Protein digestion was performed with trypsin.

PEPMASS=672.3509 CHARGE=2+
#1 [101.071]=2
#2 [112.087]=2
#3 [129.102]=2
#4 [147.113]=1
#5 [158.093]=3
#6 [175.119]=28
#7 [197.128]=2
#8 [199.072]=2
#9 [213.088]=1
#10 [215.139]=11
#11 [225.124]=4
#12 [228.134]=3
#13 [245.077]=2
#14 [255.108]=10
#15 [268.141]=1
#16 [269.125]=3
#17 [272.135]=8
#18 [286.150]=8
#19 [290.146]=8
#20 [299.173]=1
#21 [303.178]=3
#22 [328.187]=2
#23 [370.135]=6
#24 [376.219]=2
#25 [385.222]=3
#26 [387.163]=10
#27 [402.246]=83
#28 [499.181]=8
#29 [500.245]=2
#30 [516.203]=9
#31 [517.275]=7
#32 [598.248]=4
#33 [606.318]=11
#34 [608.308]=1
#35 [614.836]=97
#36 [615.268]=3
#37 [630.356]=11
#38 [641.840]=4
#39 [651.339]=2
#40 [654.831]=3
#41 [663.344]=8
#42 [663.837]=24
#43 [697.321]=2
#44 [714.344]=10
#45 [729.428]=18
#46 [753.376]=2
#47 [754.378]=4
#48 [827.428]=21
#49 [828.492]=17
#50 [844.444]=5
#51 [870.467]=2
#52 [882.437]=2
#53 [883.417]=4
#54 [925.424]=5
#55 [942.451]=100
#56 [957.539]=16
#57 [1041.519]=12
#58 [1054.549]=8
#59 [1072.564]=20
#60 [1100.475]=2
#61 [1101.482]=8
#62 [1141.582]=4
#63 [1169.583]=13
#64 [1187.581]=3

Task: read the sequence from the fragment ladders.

The precursor has m/z 672.3509 and charge 2+, which gives a neutral mass of 1342.687 Da.

With water plus a proton (19.018) as the starting point, the y ladder from the C-terminus reads:
y1 175.119: +156.101 = R
y2 303.178: +128.059 = Q
y3 402.246: +99.068 = V
y4 517.275: +115.029 = D
y5 630.356: +113.081 = L/I
y6 729.428: +99.072 = V
y7 828.492: +99.064 = V
y8 957.539: +129.047 = E
y9 1072.564: +115.025 = D
Subtract the last y ion from the whole peptide (MH+): 271.13 = a gap, perhaps D + R

We read the b series from the N-terminus, starting from a proton (1.007):
b2 272.135: +271.128 = a gap, perhaps D + R
b3 387.163: +115.028 = D
b4 516.203: +129.040 = E
b5 615.268: +99.065 = V
b6 714.344: +99.076 = V
b7 827.428: +113.084 = L/I
b8 942.451: +115.023 = D
b9 1041.519: +99.068 = V
b10 1169.583: +128.064 = Q
Spacing between the final b ion and MH+ minus water: 156.10 = R

The steps fix <gap 271.128>DEVVLDVQR, where a mass stands for residues that they leave open. L is written for L/I.

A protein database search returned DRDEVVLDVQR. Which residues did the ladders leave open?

The gap of 271.128 is DR, calculated 271.128.
Its calculated mass is 1342.684 Da, and the precursor gives 1342.687.

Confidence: 99%
Labelled peaks: 101.071 = immonium Q, 112.087 = immonium R-NH3, 158.093 = y1-NH3, 175.119 = y1, 228.134 = VQ internal, 245.077 = DE internal, 255.108 = b2-NH3, 272.135 = b2, 286.150 = y2-NH3, 303.178 = y2, 328.187 = EVV internal, 370.135 = b3-NH3, 385.222 = y3-NH3, 387.163 = b3, 402.246 = y3, 499.181 = b4-NH3, 500.245 = y4-NH3, 516.203 = b4, 517.275 = y4, 598.248 = b5-NH3, 606.318 = y10-NH3^2, 614.836 = y10^2, 615.268 = b5, 630.356 = y5, 663.344 = precursor-H2O^2, 663.837 = precursor-NH3^2, 697.321 = b6-NH3, 714.344 = b6, 729.428 = y6, 827.428 = b7, 828.492 = y7, 925.424 = b8-NH3, 942.451 = b8, 957.539 = y8, 1041.519 = b9, 1054.549 = y9-H2O, 1072.564 = y9, 1141.582 = a10, 1169.583 = b10